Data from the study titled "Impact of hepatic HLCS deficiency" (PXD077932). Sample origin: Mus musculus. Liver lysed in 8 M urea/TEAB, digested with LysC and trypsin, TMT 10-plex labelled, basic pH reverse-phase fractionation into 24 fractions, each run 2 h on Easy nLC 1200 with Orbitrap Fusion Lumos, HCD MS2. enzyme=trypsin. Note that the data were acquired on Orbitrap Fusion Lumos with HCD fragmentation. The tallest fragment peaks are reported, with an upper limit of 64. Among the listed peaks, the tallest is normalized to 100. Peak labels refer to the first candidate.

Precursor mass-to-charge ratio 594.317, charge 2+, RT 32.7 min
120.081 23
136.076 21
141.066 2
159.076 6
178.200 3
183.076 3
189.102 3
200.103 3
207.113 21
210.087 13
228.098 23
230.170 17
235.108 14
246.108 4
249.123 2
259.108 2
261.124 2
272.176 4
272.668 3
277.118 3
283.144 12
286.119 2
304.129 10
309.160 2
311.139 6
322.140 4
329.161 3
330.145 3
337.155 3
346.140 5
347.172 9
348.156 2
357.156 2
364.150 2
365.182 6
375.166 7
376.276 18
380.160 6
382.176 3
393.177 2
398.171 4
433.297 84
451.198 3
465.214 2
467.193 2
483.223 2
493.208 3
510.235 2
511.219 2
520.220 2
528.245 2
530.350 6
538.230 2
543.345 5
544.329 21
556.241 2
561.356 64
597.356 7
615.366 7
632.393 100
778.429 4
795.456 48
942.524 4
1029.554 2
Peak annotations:
| m/z | ion |
|---|---|
| 120.081 | Imm-F |
| 136.076 | Imm-Y |
| 141.066 | b2-H2O+ |
| 159.076 | b2+ |
| 200.103 | int. AQ |
| 207.113 | int. SF-CO |
| 228.098 | b3-H2O+ |
| 230.170 | whole tag |
| 235.108 | int. SF |
| 246.108 | b3+ |
| 283.144 | int. FY-CO |
| 304.129 | int. SSF-H2O |
| 311.139 | int. FY |
| 322.140 | int. SSF |
| 365.182 | a4+ |
| 375.166 | b4-H2O+ |
| 376.276 | y1+ |
| 380.160 | int. SFY-H2O |
| 382.176 | int. FYA |
| 393.177 | b4+ |
| 398.171 | int. SFY |
| 433.297 | y2+ |
| 510.235 | int. FYAQ |
| 528.245 | a5+ |
| 538.230 | b5-H2O+ |
| 543.345 | y3-H2O+ |
| 544.329 | y3-NH3+ |
| 556.241 | b5+ |
| 561.356 | y3+ |
| 615.366 | y4-NH3+ |
| 632.393 | y4+ |
| 778.429 | y5-NH3+ |
| 795.456 | y5+ |
| 942.524 | y6+ |
| 1029.554 | y7+ |
First choice: ASSFYAQGK[TMT6plex] (99%)
Formula: C51[13C]4H83N12[15N]O16; Cleavages seen: 7 of 8; From protein: Apolipoprotein B-100 (Apob, E9Q414); Organism: Mus musculus; Neutral mass: 1186.619 Da; Residues whose order the peaks leave open: A1-S2